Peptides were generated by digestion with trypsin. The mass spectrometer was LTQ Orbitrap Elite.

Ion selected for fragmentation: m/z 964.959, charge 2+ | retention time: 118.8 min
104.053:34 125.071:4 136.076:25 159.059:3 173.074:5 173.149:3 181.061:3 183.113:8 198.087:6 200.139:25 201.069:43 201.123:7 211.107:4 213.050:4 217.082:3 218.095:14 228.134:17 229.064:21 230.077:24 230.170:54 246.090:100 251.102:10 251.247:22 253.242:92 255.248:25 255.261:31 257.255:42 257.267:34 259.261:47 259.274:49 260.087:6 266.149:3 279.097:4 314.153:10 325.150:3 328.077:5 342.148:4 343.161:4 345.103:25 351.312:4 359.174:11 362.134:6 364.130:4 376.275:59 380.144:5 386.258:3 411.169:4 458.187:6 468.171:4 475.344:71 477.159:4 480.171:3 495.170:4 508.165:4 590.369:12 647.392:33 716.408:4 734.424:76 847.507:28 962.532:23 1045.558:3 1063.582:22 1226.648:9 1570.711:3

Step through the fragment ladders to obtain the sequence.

The uncharged mass of the precursor at m/z 964.959 (2+) is 1927.903 Da.

The y-ion series, read from the C-terminus, with a start of 19.018 (water plus a proton):
y1 376.275: +357.257 = K(+229.16)
y2 475.344: +99.069 = V
y3 590.369: +115.025 = D
y4 647.392: +57.023 = G
y5 734.424: +87.032 = S
y6 847.507: +113.083 = L/I
y7 962.532: +115.025 = D
y8 1063.582: +101.050 = T
y9 1226.648: +163.066 = Y
Whole peptide (MH+) minus the last y ion: 702.26 = an unresolved gap

b ladder from the N-terminus, baseline proton = 1.007:
b2 246.090: +245.083 = perhaps M + N (order unknown)
b3 359.174: +113.084 = L/I

Between the cleavages of b 359.174 and y 1226.648, by the precursor mass: 344.10 = an unresolved gap

These steps get as far as [245.083]L[344.10]YTDLSGDVK[TMT6plex], leaving the gaps open. I and L are not distinguished.

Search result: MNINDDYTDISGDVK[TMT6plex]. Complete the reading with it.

MN accounts for the 245.083 gap (calc. 245.083).
NDD accounts for the 344.10 gap (calc. 344.097).
Its calculated mass is 1927.904 Da, and the precursor gives 1927.903.

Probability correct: 99%
Peak identities:
ion	m/z
y1	376.275
y2	475.344
y3	590.369
y4	647.392
y5	734.424
y6	847.507
y7	962.532
y8	1063.582
y9	1226.648
b2	246.090
b3	359.174
y5-H2O	716.408
b2-NH3	229.064
b3-NH3	342.148
a2	218.095
int. IS-H2O	183.113
int. NI-CO	200.139
int. IS	201.123
int. TD	217.082
int. NI	228.134
int. ND	230.077
int. DY-CO	251.102
int. SGD	260.087
int. DY	279.097
int. IND	343.161
int. NDD	345.103
int. DYT-H2O	362.134
int. DYT	380.144
int. INDD	458.187
int. DDYT	495.170
int. NDDY	508.165
M immonium	104.053
Y immonium	136.076
whole tag	230.170